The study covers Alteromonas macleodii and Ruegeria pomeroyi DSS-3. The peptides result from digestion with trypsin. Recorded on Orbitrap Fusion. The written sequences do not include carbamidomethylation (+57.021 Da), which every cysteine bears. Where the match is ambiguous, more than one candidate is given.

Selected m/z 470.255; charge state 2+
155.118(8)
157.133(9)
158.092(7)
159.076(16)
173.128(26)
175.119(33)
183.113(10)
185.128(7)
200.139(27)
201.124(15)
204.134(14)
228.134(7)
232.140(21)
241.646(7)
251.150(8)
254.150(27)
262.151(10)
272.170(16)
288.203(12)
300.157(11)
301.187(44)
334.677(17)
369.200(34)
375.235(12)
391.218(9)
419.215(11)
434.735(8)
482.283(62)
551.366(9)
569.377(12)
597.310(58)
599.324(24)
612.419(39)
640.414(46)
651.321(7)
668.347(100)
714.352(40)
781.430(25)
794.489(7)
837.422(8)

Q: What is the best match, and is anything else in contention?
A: ASLADLHGR
Match probability: 0.99

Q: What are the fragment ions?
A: y(6)+ (668.35); y(4)+ (482.28); y(5)+ (597.31); y(3)+ (369.20); y(1)+ (175.12); b(3)-H2O+ (254.15); SL-CO internal (173.13); y(7)+ (781.43); y(2)+ (232.14); y(6)++ (334.68); b(2)+ (159.08); SL internal (201.12); LAD internal (300.16); SL-H2O internal (183.11); LA-CO internal (157.13); y(7)++ (391.22); LH internal (251.15); y(8)++ (434.74); y(1)-NH3+ (158.09); LA internal (185.13); y(6)-NH3+ (651.32); y(4)++ (241.65)
Probable co-eluting peptide: RVLISAPGK/2 at m/z 470.80, with y(2)+ (204.13); y(3)+ (301.19); b(5)+ (569.38); b(6)+ (640.41); b(8)+ (794.49)